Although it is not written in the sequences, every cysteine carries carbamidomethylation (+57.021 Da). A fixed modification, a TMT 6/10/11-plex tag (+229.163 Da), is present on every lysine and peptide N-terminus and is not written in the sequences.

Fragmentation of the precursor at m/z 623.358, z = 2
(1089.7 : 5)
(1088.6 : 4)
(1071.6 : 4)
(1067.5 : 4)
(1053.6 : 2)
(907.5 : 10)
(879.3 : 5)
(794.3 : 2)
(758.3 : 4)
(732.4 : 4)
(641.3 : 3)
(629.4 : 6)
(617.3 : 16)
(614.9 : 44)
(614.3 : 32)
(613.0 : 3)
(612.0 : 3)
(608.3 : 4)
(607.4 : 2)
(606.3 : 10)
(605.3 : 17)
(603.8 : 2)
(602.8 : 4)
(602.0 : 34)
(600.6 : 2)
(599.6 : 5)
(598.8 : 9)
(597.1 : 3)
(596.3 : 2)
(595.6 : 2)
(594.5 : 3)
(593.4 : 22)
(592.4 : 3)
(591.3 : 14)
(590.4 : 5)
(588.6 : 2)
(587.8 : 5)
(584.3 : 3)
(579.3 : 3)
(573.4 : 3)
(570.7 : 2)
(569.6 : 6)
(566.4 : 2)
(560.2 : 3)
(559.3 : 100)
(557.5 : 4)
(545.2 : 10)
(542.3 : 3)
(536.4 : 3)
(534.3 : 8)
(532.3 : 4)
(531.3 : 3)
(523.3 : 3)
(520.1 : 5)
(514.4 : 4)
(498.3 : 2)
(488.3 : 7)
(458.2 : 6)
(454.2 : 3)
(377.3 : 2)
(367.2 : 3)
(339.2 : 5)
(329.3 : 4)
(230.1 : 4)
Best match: QRDELLSR
Assignment confidence: 0.95
Modifications: only the fixed ones; Explained intensity: 16%; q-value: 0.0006; Protein: Golgi SNAP receptor complex member 2 (Gosr2, O35165); Measured neutral mass: 1244.701 Da; Residues the ladder does not order: Q1-R2, L5-S7
Marked peaks:
  614.3 precursor-H2O++
  617.3 y5
  488.3 y4
  629.4 b3
  1071.6 b7
  732.4 y6
  514.4 b2
  758.3 b4
  1053.6 b7-H2O

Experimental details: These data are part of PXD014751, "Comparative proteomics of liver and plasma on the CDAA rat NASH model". This sample is of Rattus norvegicus origin. Experimental condition: strain: Han Wistar (RjHan:WI); time: 12 weeks on diet; diet: CDAA and CSAA animals mixed in one TMT plex. The digestion used trypsin. The instrument in this experiment was Orbitrap Fusion Lumos; ions were fragmented by CID. Fragment masses are of low resolution, good to about 0.5 m/z.